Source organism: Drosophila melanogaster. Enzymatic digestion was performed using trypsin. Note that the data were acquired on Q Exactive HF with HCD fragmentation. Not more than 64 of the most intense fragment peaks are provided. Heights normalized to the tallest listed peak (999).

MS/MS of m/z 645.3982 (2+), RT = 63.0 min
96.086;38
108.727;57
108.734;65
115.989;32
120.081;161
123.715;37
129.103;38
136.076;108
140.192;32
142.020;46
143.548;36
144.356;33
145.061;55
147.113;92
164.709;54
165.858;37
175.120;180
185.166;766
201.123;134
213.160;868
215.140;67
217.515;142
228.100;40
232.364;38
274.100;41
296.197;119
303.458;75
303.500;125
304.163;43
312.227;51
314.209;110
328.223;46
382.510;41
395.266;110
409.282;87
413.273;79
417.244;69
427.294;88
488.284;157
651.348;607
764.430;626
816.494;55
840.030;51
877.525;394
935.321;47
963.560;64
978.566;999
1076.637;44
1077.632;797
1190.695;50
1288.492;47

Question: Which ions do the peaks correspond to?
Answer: 136.076 is imm(Y), 175.120 is y1, 185.166 is a2, 201.123 is internal-VT, 213.160 is b2, 215.140 is internal-TL, 296.197 is internal-LVT-H2O, 304.163 is y2, 312.227 is b3, 314.209 is internal-LVT, 328.223 is internal-TLL, 395.266 is b4-H2O, 413.273 is b4, 417.244 is y3, 427.294 is internal-LVTL, 488.284 is y4, 651.348 is y5, 764.430 is y6, 877.525 is y7, 978.566 is y8, 1077.632 is y9

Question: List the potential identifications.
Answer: VLVTLLYALER
Probability correct: 99%

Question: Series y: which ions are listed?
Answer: y1, y2, y3, y4, y5, y6, y7, y8 and y9.